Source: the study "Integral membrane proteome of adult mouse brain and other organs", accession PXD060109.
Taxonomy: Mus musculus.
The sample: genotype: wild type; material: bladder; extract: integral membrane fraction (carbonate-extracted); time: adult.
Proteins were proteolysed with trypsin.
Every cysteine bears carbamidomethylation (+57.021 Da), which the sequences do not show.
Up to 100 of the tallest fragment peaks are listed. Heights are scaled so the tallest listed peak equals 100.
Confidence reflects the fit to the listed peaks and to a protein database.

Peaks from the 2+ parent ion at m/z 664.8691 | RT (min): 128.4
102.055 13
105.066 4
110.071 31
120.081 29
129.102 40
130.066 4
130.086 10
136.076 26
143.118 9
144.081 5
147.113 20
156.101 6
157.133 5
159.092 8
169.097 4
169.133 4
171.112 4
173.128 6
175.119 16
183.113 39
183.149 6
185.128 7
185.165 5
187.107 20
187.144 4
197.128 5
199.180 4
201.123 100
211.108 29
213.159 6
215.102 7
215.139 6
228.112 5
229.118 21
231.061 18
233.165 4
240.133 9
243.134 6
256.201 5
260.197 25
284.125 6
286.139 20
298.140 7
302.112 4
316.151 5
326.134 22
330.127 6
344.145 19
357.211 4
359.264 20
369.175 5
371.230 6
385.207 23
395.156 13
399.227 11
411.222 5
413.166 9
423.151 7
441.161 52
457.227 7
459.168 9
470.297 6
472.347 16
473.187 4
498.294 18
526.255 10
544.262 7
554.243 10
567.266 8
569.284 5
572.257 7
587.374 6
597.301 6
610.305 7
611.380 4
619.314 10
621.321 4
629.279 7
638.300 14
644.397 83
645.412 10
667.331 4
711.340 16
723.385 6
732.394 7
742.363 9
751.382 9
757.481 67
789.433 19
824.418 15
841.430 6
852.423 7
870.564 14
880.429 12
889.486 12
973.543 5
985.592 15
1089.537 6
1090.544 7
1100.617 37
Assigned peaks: [(147.113, "y1"), (260.197, "y2"), (359.264, "y3"), (472.347, "y4"), (587.374, "y5"), (644.397, "y6"), (757.481, "y7"), (870.564, "y8"), (985.592, "y9"), (1100.617, "y10"), (229.118, "b2"), (344.145, "b3"), (459.168, "b4"), (572.257, "b5"), (742.363, "b7"), (129.102, "y1-H2O"), (130.086, "y1-NH3"), (211.108, "b2-H2O"), (326.134, "b3-H2O"), (441.161, "b4-H2O"), (554.243, "b5-H2O"), (667.331, "b6-H2O"), (102.055, "a1"), (201.123, "a2"), (316.151, "a3"), (544.262, "a5"), (143.118, "internal IG-CO"), (171.112, "internal IG"), (185.165, "internal IV-CO"), (187.107, "internal VD-CO"), (213.159, "internal IV"), (215.102, "internal VD"), (231.061, "internal DD"), (286.139, "internal IGD"), (330.127, "internal VDD"), (385.207, "internal GDIV"), (457.227, "internal DDLI")]
Proposed peptide: EVDDLIGDIVLK (firm, 99%)
PTMs: none
Elemental formula: C59H101N13O21
Error: +0.1 ppm
Source protein: Bis(5'-adenosyl)-triphosphatase enpp4 (Enpp4, Q8BTJ4)
Taxon: Mus musculus
Observed mass: 1327.724 Da
Stretches of unproven order: E1-V2